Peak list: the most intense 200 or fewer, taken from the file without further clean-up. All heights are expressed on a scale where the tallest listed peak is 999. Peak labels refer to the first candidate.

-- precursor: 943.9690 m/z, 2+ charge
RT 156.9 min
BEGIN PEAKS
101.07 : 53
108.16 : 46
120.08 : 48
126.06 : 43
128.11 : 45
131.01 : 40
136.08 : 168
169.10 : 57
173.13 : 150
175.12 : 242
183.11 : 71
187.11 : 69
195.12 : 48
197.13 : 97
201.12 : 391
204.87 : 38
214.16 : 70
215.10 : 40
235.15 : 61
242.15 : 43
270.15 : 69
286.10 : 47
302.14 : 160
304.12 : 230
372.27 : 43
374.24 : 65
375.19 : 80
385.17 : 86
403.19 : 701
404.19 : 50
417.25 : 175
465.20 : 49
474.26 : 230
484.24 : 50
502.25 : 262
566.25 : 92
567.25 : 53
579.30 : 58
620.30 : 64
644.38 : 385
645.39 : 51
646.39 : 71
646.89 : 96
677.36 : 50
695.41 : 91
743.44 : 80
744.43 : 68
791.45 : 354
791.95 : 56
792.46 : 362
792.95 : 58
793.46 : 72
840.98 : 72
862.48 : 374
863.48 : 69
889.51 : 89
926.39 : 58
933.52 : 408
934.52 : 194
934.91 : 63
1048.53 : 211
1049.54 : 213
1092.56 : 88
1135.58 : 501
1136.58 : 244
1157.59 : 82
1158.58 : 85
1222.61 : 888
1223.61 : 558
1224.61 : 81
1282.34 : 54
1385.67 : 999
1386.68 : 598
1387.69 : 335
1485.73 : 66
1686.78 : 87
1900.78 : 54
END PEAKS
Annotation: y1 at 175.12 | y3 at 417.25 | y6 at 644.38 | y7 at 791.45 | y8 at 862.48 | y9 at 933.52 | y11 at 1135.58 | y12 at 1222.61 | y13 at 1385.67 | b2 at 201.12 | b4 at 403.19 | b5 at 502.25 | b2-H2O at 183.11 | b3-H2O at 270.15 | b4-H2O at 385.17 | b5-H2O at 484.24 | a2 at 173.13 | a4 at 375.19 | a5 at 474.26 | int DV-CO at 187.11 | int DV at 215.10 | int TSD-H2O at 286.10 | int SDV at 302.14 | int TSD at 304.12 | int SDVY at 465.20 | imm F at 120.08 | imm Y at 136.08 | b4 iso1 at 404.19 | y6 iso1 at 645.39 | y8 iso1 at 863.48 | y9 iso1 at 934.52 | y11 iso1 at 1136.58 | y12 iso1 at 1223.61 | y12 iso2 at 1224.61 | y13 iso1 at 1386.68 | y13 iso2 at 1387.69
Candidate: VTSDVYSSDAAFGGILER
How sure: 0.99
Modifications: none
Formula: C82H127N21O30
Monoisotopic mass: 1885.9058 Da
Intensity explained: 74%
Protein: Myogenesis-regulating glycosidase (MYORG, Q6NSJ0)
Residues: 210-227
Measured neutral mass: 1885.923 Da
Stretches of unproven order: V1-T2, S3-D4, S8-D9, G13-I15, L16-E17

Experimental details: Taxon: Homo sapiens. Conditions of this sample: method: Q Exactive, LC-MS/MS. Fragmentation by HCD.